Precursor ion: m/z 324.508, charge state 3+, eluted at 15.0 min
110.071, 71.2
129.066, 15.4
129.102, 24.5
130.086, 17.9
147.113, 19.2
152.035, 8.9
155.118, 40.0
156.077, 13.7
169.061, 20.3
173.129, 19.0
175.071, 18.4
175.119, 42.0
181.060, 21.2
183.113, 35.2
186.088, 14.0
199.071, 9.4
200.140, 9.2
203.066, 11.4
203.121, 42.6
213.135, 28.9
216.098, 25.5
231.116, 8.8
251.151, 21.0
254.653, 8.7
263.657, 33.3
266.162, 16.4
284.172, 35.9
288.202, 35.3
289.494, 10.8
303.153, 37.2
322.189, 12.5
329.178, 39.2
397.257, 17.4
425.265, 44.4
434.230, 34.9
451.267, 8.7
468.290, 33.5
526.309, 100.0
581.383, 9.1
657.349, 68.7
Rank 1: SQVMTHLR
Match probability: 0.99
Competing matches: none close
Calculated monoisotopic mass: 970.5018 Da
Backbone bonds with an ion: 6 of 7
Precursor neutral mass: 970.502 Da
Residues whose order the peaks leave open: S1-Q2
What each peak is: 110.071 immonium H, 175.119 y1, 199.071 b2-NH3, 203.121 int(VM-CO), 213.135 y3++, 216.098 b2, 231.116 int(VM), 251.151 int(HL), 254.653 y4-H2O++, 263.657 y4++, 288.202 y2, 329.178 y5++, 425.265 y3, 434.230 y7-NH3++, 526.309 y4, 657.349 y5

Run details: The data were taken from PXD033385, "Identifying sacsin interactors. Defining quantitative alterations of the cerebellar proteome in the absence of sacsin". The study covers Homo sapiens and Mus musculus. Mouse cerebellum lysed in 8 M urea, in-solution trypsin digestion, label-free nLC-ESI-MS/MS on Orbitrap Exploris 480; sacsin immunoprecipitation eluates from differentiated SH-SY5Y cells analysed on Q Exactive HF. The sample: strain: C57BL/6; material: cerebellum; genotype: Sacs knockout; extract: whole tissue lysate (8 M urea); method: Orbitrap Exploris 480. The proteins underwent trypsin digestion. Fragmentation by HCD.